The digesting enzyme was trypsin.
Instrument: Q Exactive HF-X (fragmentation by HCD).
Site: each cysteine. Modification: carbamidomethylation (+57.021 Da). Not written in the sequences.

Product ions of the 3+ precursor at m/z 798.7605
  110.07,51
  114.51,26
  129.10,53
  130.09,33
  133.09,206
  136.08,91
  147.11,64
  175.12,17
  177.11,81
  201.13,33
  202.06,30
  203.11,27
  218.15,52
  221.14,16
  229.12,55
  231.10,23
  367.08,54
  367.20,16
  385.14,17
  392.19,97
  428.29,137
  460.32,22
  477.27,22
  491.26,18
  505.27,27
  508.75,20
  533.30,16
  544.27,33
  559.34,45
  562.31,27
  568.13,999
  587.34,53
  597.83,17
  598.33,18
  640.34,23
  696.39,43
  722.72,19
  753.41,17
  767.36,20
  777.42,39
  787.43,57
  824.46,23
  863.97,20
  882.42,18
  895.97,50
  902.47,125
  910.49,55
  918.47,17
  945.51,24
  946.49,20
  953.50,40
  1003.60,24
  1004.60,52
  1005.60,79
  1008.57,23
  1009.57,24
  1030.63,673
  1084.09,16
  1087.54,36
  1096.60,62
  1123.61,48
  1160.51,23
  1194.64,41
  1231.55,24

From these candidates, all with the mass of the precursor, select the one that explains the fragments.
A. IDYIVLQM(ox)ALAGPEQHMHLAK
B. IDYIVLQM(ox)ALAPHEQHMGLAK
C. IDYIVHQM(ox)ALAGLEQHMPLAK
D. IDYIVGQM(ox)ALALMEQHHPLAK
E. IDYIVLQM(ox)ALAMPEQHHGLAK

Option C.

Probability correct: 0.99
Fragment assignments:
147.11	y1
218.15	y2
428.29	y4
559.34	y5
696.39	y6
824.46	y7
953.50	y8
1123.61	y10
562.31	y10^2
1194.64	y11
597.83	y11^2
895.97	y16^2
945.51	y17^2
722.72	y19^3
229.12	b2
392.19	b3
505.27	b4
508.75	b8^2
1087.54	b9
544.27	b9^2
918.47	b16^2
129.10	y1-H2O
130.09	y1-NH3
863.97	y16-CH4SO^2
201.13	a2
477.27	a4
777.42	prec-CH4SO^3
491.26	internal DYIV
110.07	H immonium
136.08	Y immonium
598.33	y11^2 13C
Probably co-isolated: EGTDVSVITYGAMVR, 2+, precursor 799.41. Ions: y1 175.12, y5 533.30, y8 910.49, y9 1009.57, y10 1096.60